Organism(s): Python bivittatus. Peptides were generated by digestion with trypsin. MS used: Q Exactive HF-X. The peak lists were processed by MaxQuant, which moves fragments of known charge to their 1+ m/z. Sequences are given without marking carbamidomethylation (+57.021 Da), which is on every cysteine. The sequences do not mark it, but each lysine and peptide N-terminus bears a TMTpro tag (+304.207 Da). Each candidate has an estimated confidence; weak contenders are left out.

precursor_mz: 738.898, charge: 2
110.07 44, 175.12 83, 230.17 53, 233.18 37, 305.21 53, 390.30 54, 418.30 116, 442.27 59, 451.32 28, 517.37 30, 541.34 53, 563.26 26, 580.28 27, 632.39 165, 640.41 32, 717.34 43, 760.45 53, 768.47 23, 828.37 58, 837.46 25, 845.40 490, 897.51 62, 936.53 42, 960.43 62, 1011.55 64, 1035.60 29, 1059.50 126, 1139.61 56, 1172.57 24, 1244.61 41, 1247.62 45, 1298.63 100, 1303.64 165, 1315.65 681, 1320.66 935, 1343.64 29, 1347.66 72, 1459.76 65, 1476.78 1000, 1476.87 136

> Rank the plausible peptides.
IVDQHNQYR
Match confidence: confident
Other contenders: nothing close

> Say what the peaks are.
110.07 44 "H immonium", 175.12 83 "y1+", 230.17 53 "n/a", 233.18 37 "n/a", 305.21 53 "intact tag", 390.30 54 "a1+", 418.30 116 "b1+", 442.27 59 "n/a", 451.32 28 "n/a", 517.37 30 "b2+", 541.34 53 "n/a", 563.26 26 "y4-NH3+", 580.28 27 "y4+", 632.39 165 "b3+", 640.41 32 "n/a", 717.34 43 "y5+", 760.45 53 "b4+", 768.47 23 "n/a", 828.37 58 "y6-NH3+", 837.46 25 "n/a", 845.40 490 "y6+", 897.51 62 "b5+", 936.53 42 "n/a", 960.43 62 "y7+", 1011.55 64 "b6+", 1035.60 29 "n/a", 1059.50 126 "y8+", 1139.61 56 "b7+", 1172.57 24 "n/a", 1244.61 41 "n/a", 1247.62 45 "n/a", 1298.63 100 "n/a", 1303.64 165 "n/a", 1315.65 681 "n/a", 1320.66 935 "n/a", 1343.64 29 "n/a", 1347.66 72 "n/a", 1459.76 65 "n/a", 1476.78 1000 "prec+", 1476.87 136 "n/a"

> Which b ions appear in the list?
b1, b2, b3, b4, b5, b6 and b7.

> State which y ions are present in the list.
y1, y4, y5, y6, y7 and y8.

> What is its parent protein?
Peptidase inhibitor 16 (PI16, A0A9F2NPS4), residues 35 to 43.

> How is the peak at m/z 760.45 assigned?
m/z: 760.45 | Ion: b4+ | Description: the first 4 residues (IVDQ), charge 1+